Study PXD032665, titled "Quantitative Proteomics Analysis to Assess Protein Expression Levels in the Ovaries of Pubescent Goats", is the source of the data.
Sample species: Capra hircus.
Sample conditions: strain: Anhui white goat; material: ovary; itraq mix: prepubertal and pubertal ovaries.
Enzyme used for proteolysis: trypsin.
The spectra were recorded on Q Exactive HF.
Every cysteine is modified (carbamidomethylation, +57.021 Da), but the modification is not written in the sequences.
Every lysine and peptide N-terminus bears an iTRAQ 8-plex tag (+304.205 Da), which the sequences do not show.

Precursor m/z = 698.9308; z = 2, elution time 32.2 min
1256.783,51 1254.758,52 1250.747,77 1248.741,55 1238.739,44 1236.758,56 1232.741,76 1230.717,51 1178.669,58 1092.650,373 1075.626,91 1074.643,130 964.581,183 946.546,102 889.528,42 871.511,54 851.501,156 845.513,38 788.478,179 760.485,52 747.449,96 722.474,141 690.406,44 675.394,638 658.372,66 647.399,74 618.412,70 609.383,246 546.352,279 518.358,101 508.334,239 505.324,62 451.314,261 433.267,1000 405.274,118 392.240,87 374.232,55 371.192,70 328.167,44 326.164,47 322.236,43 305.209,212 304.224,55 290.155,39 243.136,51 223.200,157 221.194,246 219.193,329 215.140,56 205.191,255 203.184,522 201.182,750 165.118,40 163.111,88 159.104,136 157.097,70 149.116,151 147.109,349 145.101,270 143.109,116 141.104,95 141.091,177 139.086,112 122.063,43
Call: QLEITGK
Certainty: moderate, 65%
Close rivals: QIELTGK - very weak, 35%
Measured neutral mass: 1395.847 Da
Matched peaks, assuming the first:
305.21 → cleaved tag
405.27 → a1
433.27 → b1
451.31 → y1
508.33 → y2
518.36 → a2
546.35 → b2
609.38 → y3
647.40 → a3
658.37 → b3-NH3
675.39 → b3
722.47 → y4
760.49 → a4
788.48 → b4
851.50 → y5
871.51 → b5-H2O
889.53 → b5
946.55 → b6
964.58 → y6